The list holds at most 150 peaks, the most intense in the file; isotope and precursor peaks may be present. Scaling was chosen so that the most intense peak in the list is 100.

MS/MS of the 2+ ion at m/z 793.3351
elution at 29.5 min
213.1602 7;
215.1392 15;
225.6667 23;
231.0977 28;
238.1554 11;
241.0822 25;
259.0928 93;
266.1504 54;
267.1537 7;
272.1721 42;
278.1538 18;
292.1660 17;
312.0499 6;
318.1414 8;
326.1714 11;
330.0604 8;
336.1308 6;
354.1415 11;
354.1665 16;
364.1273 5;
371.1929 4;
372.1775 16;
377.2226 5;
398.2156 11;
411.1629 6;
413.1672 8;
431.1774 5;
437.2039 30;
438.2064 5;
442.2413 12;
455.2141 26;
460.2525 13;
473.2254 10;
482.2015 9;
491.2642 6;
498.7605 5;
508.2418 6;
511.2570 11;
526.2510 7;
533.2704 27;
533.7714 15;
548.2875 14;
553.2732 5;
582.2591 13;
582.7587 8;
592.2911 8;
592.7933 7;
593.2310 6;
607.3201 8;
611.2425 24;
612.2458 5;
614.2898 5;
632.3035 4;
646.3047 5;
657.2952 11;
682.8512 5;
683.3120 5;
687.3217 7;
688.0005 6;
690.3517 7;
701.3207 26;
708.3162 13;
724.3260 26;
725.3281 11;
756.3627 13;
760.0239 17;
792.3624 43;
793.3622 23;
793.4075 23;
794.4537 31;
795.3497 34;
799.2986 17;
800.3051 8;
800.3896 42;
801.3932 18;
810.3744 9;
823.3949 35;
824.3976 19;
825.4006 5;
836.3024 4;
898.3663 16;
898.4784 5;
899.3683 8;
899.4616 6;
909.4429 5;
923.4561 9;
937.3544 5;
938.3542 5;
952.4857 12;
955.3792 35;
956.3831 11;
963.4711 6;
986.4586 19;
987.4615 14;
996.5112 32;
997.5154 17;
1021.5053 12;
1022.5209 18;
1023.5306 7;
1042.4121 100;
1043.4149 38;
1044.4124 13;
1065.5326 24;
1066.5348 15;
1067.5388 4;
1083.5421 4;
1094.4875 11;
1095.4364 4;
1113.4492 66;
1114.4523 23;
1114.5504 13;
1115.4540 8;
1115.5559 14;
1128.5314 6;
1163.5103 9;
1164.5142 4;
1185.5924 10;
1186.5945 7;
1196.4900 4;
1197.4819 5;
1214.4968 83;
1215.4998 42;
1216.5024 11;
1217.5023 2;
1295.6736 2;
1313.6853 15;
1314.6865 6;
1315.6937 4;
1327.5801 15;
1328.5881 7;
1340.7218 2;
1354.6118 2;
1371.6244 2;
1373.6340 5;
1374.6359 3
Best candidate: EEITASC(cam)SC(cam)GNVMK (99%)
PTMs: carbamidomethylation on C7 and carbamidomethylation on C9; Chemical formula: C61H104N18O25S3; Calculated monoisotopic mass: 1584.6582 Da; Error: -1.6 ppm; Cleavages seen: 11 of 13; Observed mass: 1584.656 Da; Specificity: one end was not made by the enzyme
Annotation: int IT (215.1392); a2 (231.0977); b2-H2O (241.0822); b2 (259.0928); y2 (278.1538); b3-H2O (354.1665); b3 (372.1775); y3 (377.2226); b4-H2O (455.2141); b4 (473.2254); y4 (491.2642); b5-H2O (526.2510); y5 (548.2875); y6 (708.3162); y7 (795.3497); y8-NH3 (938.3542); y8 (955.3792); y8 isotope (956.3831); y9 (1042.4121); y9 isotope (1043.4149); y9 2nd isotope (1044.4124); y10-H2O (1095.4364); y10 (1113.4492); y10 isotope (1114.4523); y10 2nd isotope (1115.4540); y11-H2O (1196.4900); y11 (1214.4968); y11 isotope (1215.4998); y11 2nd isotope (1216.5024); y11 3rd isotope (1217.5023); y12 (1327.5801); y12 isotope (1328.5881)

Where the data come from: Enzymatic digestion was performed using trypsin. The spectra come from Orbitrap Exploris 480, and fragmentation was by HCD.